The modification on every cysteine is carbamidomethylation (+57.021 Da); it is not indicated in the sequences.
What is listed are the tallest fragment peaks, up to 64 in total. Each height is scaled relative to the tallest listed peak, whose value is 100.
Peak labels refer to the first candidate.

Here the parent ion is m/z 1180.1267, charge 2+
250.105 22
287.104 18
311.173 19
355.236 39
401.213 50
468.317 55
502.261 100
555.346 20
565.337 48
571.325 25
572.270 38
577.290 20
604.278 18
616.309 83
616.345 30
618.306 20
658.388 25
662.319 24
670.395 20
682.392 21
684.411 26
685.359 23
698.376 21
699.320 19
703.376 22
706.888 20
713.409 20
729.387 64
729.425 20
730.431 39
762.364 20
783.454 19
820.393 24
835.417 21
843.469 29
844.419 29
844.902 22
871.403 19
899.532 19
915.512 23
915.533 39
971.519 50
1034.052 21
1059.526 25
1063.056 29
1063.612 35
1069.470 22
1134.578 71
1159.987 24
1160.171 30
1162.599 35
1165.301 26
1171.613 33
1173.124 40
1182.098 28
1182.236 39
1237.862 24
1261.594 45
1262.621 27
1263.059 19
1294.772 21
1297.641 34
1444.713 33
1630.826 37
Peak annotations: 401.213 (y3+) | 502.261 (y4+) | 616.309 (y5+) | 729.387 (y6+) | 971.519 (y8+) | 1134.578 (y9+) | 1297.641 (y10+) | 1444.713 (y11+) | 355.236 (b4+) | 468.317 (b5+) | 729.425 (b7+) | 915.533 (b9+) | 1630.826 (b14+) | 565.337 (b6-NH3+) | 1171.613 (precursor-NH3++)
Likeliest peptide: LGLALNFSVFYYEILNTPER (confident)
Matched intensity: 38%
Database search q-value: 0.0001
Neutral mass: 2358.239 Da

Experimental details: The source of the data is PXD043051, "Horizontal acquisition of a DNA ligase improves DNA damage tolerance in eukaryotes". Sampled organism(s): Adineta vaga. Conditions of this sample: material: whole animal soluble protein extract. Protein digestion was performed with trypsin. Source instrument: timsTOF Pro.